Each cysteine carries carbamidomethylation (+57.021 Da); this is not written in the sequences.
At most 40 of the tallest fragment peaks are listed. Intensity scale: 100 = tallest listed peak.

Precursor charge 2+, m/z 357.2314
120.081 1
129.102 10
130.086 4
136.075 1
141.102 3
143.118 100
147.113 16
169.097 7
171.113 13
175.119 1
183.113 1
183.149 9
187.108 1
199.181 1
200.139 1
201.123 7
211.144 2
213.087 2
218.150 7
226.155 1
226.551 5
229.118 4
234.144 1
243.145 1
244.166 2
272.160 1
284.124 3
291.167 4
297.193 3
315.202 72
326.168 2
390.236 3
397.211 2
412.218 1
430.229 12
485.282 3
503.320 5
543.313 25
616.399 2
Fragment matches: {"147.113": "y1", "234.144": "y2", "291.167": "y3", "390.236": "y4", "503.320": "y5", "616.399": "y6", "211.144": "b2", "129.102": "y1-18", "130.086": "y1-17", "187.108": "y4-17^2", "183.149": "a2"}
Leading candidate: PILVGSK 0.90
Elemental formula: C33H60N8O9; Calculated monoisotopic mass: 712.4483 Da; Error: -0.1 ppm; Intensity explained: 17%; Backbone bonds with an ion: 6 of 6; Organism: Fervidobacterium pennivorans; Termini: one end was not made by the enzyme; Order not fixed by the main ion series: none

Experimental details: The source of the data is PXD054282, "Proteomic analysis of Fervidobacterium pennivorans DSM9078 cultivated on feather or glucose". Species: Fervidobacterium pennivorans DSM 9078. Sample details: strain: DSM 9078; genome: CP003260. Protease for the digest: trypsin. Acquired on Orbitrap Exploris 480.